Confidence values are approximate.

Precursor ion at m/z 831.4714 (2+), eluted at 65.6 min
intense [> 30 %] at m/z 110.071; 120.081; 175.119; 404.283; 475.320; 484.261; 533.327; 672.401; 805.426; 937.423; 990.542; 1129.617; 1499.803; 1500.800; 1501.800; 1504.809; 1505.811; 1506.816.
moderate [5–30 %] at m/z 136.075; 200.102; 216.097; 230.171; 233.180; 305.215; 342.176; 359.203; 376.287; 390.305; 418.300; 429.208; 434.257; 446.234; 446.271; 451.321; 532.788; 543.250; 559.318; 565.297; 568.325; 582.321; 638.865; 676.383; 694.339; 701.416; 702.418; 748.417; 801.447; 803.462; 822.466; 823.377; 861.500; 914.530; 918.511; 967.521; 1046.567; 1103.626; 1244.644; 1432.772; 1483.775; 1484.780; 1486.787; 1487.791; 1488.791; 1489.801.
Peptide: [+304.2071]-LDSQLEILSPSR - 0.99
Modified residues: a TMTpro tag on the N-terminus
Formula: C66[13C]7H125N17[15N]2O24
Precursor mass error: -2.3 ppm
Explained intensity: 29%
Bonds covered: 9 of 11
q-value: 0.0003
Measured neutral mass: 1660.928 Da
Order not shown by the fragments: S3-Q4, P10-S11
Fragment annotation: 175.119: y1, 305.215: cleaved tag, 342.176: y3-NH3, 359.203: y3, 390.305: a1, 418.300: b1, 429.208: y4-NH3, 446.234: y4, 533.327: b2, 559.318: y5, 672.401: y6, 748.417: b4, 801.447: y7, 822.466: p-H2O^2, 861.500: b5, 914.530: y8, 990.542: b6, 1103.626: b7, 1129.617: y10, 1244.644: y11

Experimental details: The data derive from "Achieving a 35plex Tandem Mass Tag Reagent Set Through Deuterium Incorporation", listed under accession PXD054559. In terms of species, the sample is from Homo sapiens. Sample conditions: material: cells. The proteins were cleaved with trypsin. Frag. method: HCD.